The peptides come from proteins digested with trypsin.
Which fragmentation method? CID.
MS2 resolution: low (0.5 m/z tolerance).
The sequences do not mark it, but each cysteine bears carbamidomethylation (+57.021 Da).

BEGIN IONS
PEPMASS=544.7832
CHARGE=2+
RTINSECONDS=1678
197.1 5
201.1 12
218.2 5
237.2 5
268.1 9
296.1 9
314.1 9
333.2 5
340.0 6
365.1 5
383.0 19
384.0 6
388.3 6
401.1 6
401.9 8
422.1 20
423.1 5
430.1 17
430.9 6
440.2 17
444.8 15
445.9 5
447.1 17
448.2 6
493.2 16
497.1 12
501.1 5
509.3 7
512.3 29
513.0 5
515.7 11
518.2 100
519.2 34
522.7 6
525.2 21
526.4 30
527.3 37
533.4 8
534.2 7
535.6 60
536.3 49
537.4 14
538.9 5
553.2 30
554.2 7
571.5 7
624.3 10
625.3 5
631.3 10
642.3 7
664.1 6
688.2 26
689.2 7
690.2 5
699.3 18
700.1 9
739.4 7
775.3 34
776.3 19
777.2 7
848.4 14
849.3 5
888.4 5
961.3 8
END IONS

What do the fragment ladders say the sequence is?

Precursor neutral mass is 1087.552 Da (m/z 544.7832, charge state 2+).

From the C-terminus, the y series, with water plus one proton (19.018) as its origin:
y2 218.2: +199.2 = a gap that fits A + K/Q (order open)
y3 333.2: +115.0 = D
y4 447.1: +113.9 = N
y5 518.2: +71.1 = A
y6 631.3: +113.1 = L/I
y7 688.2: +56.9 = G
y8 775.3: +87.1 = S
y9 888.4: +113.1 = L/I
Delta mass, final y ion to intact peptide (MH+): 200.2 = a gap that fits A + E, or L/I + S, or T + V (order open)

From a start of one proton (1.007), the b ions read from the N-terminal end:
b ion 314.1: +313.1 = residues not identified by this step
b ion 401.1: +87.0 = S
b ion 642.3: +241.2 = a gap that fits K/Q + L/I (order open)

Putting the steps together: <200.2>LSGLAND<199.2>. This is not a full sequence. L stands for leucine or isoleucine, which have the same mass.

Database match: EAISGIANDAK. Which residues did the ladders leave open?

- EA: calculated 200.080, observed 200.2
- AK: calculated 199.132, observed 199.2
Peptide mass: 1087.551 Da (calculated).

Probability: 99%
Peaks accounted for:
201.1 b2 or y2-NH3
218.2 y2
296.1 b3-H2O
314.1 b3
333.2 y3
383.0 b4-H2O
384.0 b4-H2O+i
401.1 b4
430.1 y4-NH3
440.2 b5-H2O
444.8 y9^2
447.1 y4
448.2 y4+i
501.1 y5-NH3
518.2 y5
519.2 y5+i
535.6 prec-H2O^2
553.2 b6-H2O
554.2 b6-H2O+i
624.3 b7-H2O
625.3 b7-H2O+i
631.3 y6
642.3 b7
688.2 y7
689.2 y7+i
775.3 y8
776.3 y8+i
888.4 y9